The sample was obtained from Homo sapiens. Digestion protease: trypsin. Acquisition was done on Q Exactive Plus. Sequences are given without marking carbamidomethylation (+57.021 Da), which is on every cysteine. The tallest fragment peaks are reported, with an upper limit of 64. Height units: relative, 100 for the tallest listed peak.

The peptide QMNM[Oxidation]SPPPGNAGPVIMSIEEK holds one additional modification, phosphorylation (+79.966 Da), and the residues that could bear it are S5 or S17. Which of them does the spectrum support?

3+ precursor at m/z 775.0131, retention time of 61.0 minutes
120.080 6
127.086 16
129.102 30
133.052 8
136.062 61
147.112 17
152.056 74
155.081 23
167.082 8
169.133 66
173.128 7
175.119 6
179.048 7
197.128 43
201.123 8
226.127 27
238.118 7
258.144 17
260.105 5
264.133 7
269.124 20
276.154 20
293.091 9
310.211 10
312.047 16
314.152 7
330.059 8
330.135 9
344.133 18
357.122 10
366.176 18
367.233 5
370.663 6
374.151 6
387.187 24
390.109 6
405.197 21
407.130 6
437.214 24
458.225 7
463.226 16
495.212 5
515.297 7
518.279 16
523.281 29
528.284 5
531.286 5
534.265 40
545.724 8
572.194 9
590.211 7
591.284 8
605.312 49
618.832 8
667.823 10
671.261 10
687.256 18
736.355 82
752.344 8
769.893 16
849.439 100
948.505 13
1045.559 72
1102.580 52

The evidence from y6 at 736.355, y7 at 849.439 and y9 at 1045.559 fits S5 and not S17. QMNM[Oxidation]S[Phospho]PPPGNAGPVIMSIEEK, with S5 as the site.

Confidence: 0.98
Assignments:
ion	m/z
internal PG-CO	127.09
y1-H2O	129.10
y1	147.11
internal PG	155.08
internal PV-CO	169.13
internal SI-CO	173.13
internal PV	197.13
internal SI	201.12
y2-H2O	258.14
b2	260.11
internal PGN	269.12
y2	276.15
internal PVI	310.21
b3-NH3	357.12
internal PPGN	366.18
internal GPVI	367.23
b3	374.15
y3-H2O	387.19
y3	405.20
internal PPGNA	437.21
internal PPPGN	463.23
y4	518.28
y9^2+	523.28
internal PVIMS	528.28
internal PPPGNA	534.27
b5-H3PO4	590.21
y5	605.31
b6-H3PO4	687.26
y6	736.36
y15^2+	769.89
y7	849.44
y8	948.51
y9	1045.56
y10	1102.58